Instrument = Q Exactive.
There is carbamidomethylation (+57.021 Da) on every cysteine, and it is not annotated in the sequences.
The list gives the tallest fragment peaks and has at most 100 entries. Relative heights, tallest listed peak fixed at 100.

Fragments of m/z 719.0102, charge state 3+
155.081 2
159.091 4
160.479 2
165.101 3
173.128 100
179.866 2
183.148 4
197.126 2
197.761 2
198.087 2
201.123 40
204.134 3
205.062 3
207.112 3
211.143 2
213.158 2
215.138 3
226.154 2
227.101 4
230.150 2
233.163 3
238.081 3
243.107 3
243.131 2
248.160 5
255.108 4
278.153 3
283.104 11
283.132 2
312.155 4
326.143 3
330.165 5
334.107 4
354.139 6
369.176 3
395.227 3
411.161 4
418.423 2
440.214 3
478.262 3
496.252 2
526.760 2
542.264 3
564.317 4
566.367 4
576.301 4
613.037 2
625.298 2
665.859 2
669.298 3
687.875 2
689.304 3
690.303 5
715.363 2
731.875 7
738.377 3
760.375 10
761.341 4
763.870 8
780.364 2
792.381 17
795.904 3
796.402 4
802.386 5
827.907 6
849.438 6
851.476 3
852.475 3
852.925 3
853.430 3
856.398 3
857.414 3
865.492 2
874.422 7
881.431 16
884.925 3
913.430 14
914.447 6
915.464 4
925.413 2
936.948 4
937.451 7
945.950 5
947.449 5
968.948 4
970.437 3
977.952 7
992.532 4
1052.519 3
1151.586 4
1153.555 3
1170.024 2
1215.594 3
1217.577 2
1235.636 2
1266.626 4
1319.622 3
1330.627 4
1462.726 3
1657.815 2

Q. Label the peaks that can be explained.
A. [(155.081, "GP internal"), (173.128, "a2"), (197.126, "PV internal"), (201.123, "b2"), (215.138, "LE-CO internal"), (230.150, "y2-H2O"), (243.107, "GGGA internal"), (243.131, "LE internal"), (248.160, "y2"), (312.155, "b3-H2O"), (330.165, "b3"), (369.176, "b4-H2O"), (395.227, "y3"), (478.262, "y4-CH4SO"), (526.760, "y8++"), (542.264, "y4"), (625.298, "y5-CH4SO"), (689.304, "y5"), (731.875, "y12-CH4SO++"), (738.377, "y6-CH4SO"), (760.375, "y13-CH4SO++"), (763.870, "y12++"), (792.381, "y13++"), (795.904, "y14-CH4SO++"), (796.402, "y14-CH4SO++ M+1"), (802.386, "y6"), (827.907, "y14++"), (851.476, "y7-CH4SO"), (852.475, "y7-CH4SO M+1"), (852.925, "y16-CH4SO++"), (853.430, "y16-CH4SO++ M+1"), (856.398, "y15++"), (881.431, "y17-CH4SO++"), (884.925, "y16++"), (913.430, "y17++"), (915.464, "y7"), (945.950, "y18-CH4SO++"), (968.948, "y18-H2O++"), (977.952, "y18++"), (1052.519, "y8"), (1151.586, "y9-CH4SO"), (1215.594, "y9"), (1266.626, "y10-CH4SO"), (1330.627, "y10"), (1462.726, "y12-CH4SO")]

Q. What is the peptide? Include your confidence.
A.
1. SLEGGGAGPVDYHLLM(ox)M(ox)FTK (prob. 0.99)